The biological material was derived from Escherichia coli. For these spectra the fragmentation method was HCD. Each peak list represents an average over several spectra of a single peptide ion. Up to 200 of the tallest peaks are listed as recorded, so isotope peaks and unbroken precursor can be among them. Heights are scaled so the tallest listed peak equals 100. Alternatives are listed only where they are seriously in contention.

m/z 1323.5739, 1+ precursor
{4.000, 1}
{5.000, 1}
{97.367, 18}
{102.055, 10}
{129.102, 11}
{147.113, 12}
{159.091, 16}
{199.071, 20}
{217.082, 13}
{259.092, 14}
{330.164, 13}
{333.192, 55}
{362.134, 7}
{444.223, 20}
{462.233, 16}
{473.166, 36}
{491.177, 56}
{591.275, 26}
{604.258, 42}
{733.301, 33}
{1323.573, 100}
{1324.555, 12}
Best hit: Q(-17.03)YSELEEEWK, very strong
Monoisotopic mass: 1322.5667 Da | Intensity explained: 90% | Bonds covered: 7 of 9 | Protein: Chaperone protein ClpB (clpB, P63284) | Protein positions: 454-463 | Protein's organism: Escherichia coli
Explained peaks: imm E = 102.055, y1-H2O = 129.102, y1 = 147.113, imm W = 159.091, internal SE-H2O = 199.071, internal SE = 217.082, internal EE = 259.092, internal SEL = 330.164, y2 = 333.192, b3 = 362.134, y3-H2O = 444.223, y3 = 462.233, b4 = 491.177, y4 = 591.275, b5 = 604.258, b6 = 733.301, precursor = 1323.573, precursor isotope = 1324.555